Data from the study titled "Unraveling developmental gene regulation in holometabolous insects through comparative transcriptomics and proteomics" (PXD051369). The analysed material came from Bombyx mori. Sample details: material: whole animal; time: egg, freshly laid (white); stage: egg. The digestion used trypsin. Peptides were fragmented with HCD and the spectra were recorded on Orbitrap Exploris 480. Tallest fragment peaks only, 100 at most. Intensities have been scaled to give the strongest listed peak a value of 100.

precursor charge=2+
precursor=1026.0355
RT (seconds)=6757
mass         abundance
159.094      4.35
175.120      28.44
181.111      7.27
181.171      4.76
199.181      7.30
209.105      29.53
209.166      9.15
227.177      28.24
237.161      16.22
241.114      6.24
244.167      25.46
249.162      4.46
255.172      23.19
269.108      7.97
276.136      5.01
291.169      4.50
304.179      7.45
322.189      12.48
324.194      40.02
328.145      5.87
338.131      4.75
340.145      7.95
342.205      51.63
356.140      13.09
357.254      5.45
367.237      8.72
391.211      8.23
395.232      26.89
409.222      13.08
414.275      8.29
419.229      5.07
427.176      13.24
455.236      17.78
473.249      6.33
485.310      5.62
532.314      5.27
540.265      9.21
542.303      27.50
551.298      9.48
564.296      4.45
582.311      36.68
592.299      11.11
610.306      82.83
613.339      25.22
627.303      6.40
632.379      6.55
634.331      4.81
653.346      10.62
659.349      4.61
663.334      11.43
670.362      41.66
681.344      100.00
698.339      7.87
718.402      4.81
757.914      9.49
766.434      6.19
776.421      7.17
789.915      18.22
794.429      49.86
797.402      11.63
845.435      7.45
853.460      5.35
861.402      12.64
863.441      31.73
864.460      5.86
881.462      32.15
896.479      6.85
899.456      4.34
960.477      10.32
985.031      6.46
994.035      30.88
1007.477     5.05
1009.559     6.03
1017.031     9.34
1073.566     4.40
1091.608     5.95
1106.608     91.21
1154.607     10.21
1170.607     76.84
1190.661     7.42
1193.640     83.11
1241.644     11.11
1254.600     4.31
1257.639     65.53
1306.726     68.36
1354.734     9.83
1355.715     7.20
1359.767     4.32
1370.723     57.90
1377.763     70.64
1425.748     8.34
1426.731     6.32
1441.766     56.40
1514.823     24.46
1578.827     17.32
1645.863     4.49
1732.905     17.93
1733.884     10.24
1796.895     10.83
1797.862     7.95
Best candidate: [Acetyl]-IVSMHALSPIVYM[Oxidation]NYVR (confidence 0.90)
Mods: acetylation on the N-terminus and oxidation on M13; Formula: C93H147N23O25S2; Explained intensity: 76%; Residues whose order the peaks leave open: I1-V2, P9-I10, N14-V16
Marked peaks: 175.120: y1, 551.298: y4, 698.339: y5, 861.402: y6, 960.477: y7, 1170.607: y9, 1257.639: y10, 1370.723: y11, 1441.766: y12, 1578.827: y13, 789.915: y13(2+), 1796.895: y15, 255.172: b2, 342.205: b3, 473.249: b4, 610.306: b5, 681.344: b6, 794.429: b7, 881.462: b8, 1091.608: b10, 1190.661: b11, 634.331: y5-CH4SO, 797.402: y6-CH4SO, 1009.559: y8-CH4SO, 1106.608: y9-CH4SO, 1193.640: y10-CH4SO, 1306.726: y11-CH4SO, 1377.763: y12-CH4SO, 1514.823: y13-CH4SO, 757.914: y13-CH4SO(2+), 1645.863: y14-CH4SO, 1732.905: y15-CH4SO, 237.161: b2-H2O, 324.194: b3-H2O, 455.236: b4-H2O, 592.299: b5-H2O, 663.334: b6-H2O, 776.421: b7-H2O, 227.177: a2, 582.311: a5, 653.346: a6, 766.434: a7, 994.035: precursor-CH4SO(2+), 1017.031: precursor-H2O(2+), 181.111: internal-HA-CO, 209.105: internal-HA, 241.114: internal-MH-CO, 269.108: internal-MH, 322.189: internal-HAL, 338.131: internal-SMH-H2O, 340.145: internal-MHA, 356.140: internal-SMH, 409.222: internal-HALS